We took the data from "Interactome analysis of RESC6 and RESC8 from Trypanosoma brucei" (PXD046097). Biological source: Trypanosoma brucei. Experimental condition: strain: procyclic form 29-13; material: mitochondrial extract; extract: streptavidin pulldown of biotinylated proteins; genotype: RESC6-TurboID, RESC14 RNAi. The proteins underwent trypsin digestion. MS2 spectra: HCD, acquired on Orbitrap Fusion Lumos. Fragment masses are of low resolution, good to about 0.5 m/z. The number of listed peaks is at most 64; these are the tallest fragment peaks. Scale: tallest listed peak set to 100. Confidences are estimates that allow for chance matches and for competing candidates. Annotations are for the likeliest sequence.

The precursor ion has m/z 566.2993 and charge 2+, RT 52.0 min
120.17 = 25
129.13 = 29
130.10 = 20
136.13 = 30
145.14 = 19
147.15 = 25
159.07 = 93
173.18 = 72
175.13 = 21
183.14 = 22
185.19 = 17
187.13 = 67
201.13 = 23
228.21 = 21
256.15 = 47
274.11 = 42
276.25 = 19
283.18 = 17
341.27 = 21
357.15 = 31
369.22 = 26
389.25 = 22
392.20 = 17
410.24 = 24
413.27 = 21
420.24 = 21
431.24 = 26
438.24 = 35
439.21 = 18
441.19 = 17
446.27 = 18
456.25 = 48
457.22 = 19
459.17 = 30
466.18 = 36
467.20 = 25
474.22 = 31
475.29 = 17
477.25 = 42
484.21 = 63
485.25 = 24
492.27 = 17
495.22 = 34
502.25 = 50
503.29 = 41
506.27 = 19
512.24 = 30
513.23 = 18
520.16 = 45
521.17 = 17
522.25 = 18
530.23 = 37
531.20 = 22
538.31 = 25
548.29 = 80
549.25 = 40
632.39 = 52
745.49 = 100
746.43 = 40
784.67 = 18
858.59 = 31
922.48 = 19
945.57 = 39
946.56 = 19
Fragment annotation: [(147.15, "y1 +K"), (276.25, "y2 +E"), (389.25, "y3 +L"), (632.39, "y5 +EN"), (745.49, "y6 +L"), (858.59, "y7 +L"), (945.57, "y8 +S"), (187.13, "b2 +DA"), (274.11, "b3 +S"), (129.13, "y1-H2O"), (256.15, "b3-H2O"), (369.22, "b4-H2O"), (159.07, "a2"), (746.43, "y6 M+1"), (946.56, "y8 M+1")]
ID: DASLLENLEK (very high, 99%)
Precursor mass error: +1.9 ppm
Bonds covered: 7 of 9
Source protein: 3-oxoacyl-[acyl-carrier-protein] reductase (Tb10.389.1850, Q389E9)
Measured neutral mass: 1130.584 Da
Order not fixed by the main ion series: D1-A2, E6-N7